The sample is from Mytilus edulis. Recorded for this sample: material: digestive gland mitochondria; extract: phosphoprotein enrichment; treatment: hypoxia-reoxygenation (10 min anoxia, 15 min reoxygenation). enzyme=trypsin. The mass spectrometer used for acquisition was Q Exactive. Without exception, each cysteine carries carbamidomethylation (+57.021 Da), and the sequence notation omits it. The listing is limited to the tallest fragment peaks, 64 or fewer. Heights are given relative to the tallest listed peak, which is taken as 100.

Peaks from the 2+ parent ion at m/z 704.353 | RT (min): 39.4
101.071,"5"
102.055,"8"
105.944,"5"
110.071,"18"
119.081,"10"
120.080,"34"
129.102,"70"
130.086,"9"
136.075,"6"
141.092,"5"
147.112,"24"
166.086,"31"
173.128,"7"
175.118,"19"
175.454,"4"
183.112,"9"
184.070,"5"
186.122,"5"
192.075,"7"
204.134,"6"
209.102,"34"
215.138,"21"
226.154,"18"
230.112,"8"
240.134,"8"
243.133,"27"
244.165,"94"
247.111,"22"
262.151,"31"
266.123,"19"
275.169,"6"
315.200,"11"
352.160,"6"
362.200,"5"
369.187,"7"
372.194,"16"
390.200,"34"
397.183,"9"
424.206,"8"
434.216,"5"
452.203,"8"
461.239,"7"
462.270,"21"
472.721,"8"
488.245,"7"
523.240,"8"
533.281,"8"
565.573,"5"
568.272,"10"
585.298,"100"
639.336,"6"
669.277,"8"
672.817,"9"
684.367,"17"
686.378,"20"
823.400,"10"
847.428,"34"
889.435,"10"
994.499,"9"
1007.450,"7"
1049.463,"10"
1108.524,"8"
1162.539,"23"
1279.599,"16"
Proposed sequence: KGNNFYVPPESR (99%)
PTMs: none
Molecular formula: C63H94N18O19
Theoretical neutral mass: 1406.6943 Da
Backbone bonds with an ion: 10 of 11
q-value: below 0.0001
Neutral mass: 1406.691 Da
Residues the ladder does not order: P9-E10
Ion assignments:
imm E 102.055
imm F 120.080
imm Y 136.075
y1 175.118
b2 186.122
y2 262.151
b4-NH3 397.183
y4 488.245
y5-NH3 568.272
y5 585.298
y6 684.367
b7 823.400
y7 847.428
y8 994.499
y9 1108.524
y11 1279.599